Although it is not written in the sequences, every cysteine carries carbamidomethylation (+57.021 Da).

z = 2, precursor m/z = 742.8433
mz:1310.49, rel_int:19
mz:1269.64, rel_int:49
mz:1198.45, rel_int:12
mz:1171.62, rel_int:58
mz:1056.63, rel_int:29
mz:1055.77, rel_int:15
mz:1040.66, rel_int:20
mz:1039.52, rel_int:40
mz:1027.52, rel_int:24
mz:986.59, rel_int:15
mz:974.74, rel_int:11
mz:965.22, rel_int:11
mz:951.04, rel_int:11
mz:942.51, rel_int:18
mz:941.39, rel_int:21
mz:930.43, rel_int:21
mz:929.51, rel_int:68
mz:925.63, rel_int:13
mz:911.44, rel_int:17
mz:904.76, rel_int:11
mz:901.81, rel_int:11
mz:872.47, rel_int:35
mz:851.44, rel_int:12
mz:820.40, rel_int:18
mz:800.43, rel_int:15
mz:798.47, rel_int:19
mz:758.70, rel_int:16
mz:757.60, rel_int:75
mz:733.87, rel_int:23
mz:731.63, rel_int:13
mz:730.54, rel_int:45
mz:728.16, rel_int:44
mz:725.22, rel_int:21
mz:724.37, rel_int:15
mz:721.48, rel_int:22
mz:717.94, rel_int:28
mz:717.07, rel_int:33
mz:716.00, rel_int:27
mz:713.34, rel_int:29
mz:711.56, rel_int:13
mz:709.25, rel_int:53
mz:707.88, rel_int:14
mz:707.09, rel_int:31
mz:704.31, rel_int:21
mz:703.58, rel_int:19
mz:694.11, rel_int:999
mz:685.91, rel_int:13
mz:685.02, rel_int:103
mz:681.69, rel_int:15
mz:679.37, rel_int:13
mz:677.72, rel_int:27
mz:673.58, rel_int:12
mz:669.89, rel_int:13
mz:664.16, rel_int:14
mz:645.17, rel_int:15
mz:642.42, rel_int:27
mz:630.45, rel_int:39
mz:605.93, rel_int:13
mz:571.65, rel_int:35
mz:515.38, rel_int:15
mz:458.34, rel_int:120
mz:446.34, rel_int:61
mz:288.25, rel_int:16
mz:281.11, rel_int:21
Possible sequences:
  SKDDS(ph)DWIGLLR: very strong
Error: +0.8 ppm
Matched intensity: 66%
Bonds covered: 6 of 11
Order not fixed by the main ion series: S1-K2, G9-R12
Matched peaks:
446.34  b4
458.34  y4
515.38  b5-H3PO4
571.65  y5
630.45  b6-H3PO4
694.11  p-H3PO4++
728.16  b6
733.87  p-H2O++
757.60  y6
758.70  y6 isotope
872.47  y7
929.51  b8-H3PO4
930.43  b8-H3PO4 isotope
986.59  b9-H3PO4
1027.52  b8
1039.52  y8
1040.66  y8 isotope
1056.63  y9-H3PO4
1171.62  y10-H3PO4
1269.64  y10

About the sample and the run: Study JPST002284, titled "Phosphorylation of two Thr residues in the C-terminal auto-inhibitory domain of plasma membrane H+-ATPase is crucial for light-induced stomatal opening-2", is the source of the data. This one is from Arabidopsis thaliana. Sample details: material: guard cell protoplasts; extract: phosphopeptide enrichment (HAMMOC titania). Enzyme used for proteolysis: trypsin. The instrument in this experiment was LTQ Orbitrap. Low-resolution MS/MS; allow 0.5 m/z on fragment masses.